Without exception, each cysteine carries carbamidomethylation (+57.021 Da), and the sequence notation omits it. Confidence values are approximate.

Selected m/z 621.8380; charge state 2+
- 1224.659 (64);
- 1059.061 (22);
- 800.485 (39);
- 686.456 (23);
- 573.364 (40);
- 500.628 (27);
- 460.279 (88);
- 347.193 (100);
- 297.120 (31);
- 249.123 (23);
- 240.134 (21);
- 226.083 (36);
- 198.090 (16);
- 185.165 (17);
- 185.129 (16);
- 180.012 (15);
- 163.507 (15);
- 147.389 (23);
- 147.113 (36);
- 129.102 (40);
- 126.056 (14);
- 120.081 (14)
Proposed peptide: QNAENLLIAEK (prob. 0.99)
Mods: none | Molecular formula: C53H91N15O19 | Theoretical neutral mass: 1241.6616 Da | Precursor error: -0.1 ppm | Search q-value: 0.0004 | Protein: Uncharacterized protein LOC113503202 isoform X1 (LOC113503202, A0A7E5WL68)
Peak assignments: 129.10 (y1-H2O+) | 147.11 (y1+) | 185.13 (IA internal) | 226.08 (b2-NH3+) | 297.12 (b3-NH3+) | 347.19 (y3+) | 460.28 (y4+) | 573.36 (y5+) | 686.46 (y6+) | 800.49 (y7+)

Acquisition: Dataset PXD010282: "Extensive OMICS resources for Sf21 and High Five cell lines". The study's record names Spodoptera frugiperda and Trichoplusia ni. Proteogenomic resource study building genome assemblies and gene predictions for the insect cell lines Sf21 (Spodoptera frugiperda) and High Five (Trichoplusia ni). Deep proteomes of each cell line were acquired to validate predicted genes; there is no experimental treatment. Experimental condition: strain: High Five; material: cells; extract: tryptic peptides, high pH reversed-phase prefractionated; method: MaxQuant Andromeda peak list, HCD FTMS. enzyme=trypsin. Peaks come from MaxQuant's processed lists, in which most multiply charged fragments are given as 1+.